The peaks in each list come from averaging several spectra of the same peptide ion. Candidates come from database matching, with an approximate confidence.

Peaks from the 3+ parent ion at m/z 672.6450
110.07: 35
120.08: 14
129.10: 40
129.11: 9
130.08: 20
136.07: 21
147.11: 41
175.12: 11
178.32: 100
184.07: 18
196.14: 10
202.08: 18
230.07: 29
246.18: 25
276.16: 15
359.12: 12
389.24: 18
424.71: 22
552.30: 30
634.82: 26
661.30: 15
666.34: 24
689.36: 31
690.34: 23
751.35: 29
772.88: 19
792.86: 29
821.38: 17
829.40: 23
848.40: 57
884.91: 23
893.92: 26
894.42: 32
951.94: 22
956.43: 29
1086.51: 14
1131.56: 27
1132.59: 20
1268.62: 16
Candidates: {"NDENFQHGGTNIHYLEK": 0.99}
Modified residues: none | Monoisotopic mass: 2014.9133 Da | Bond coverage: 9 of 16 | Source protein: Biotin carboxylase (accC, P24182) | Species: Escherichia coli | Stretches of unproven order: N1-D2, N4-Q6, G8-I12
Marked peaks: imm. H (110.07); imm. F (120.08); y1-H2O (129.10); y1-NH3 (130.08); imm. Y (136.07); y1 (147.11); a2 (202.08); b2 (230.07); y2 (276.16); b3 (359.12); y3 (389.24); y4 (552.30); y11++ (634.82); y5 (689.36); y12-NH3++ (690.34); y14++ (829.40); y15-H2O++ (884.91); y15++ (893.92); y15++ isotope (894.42); y10 (1131.56); y11 (1268.62)

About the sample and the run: The biological material was derived from Escherichia coli. Spectra were acquired by HCD fragmentation.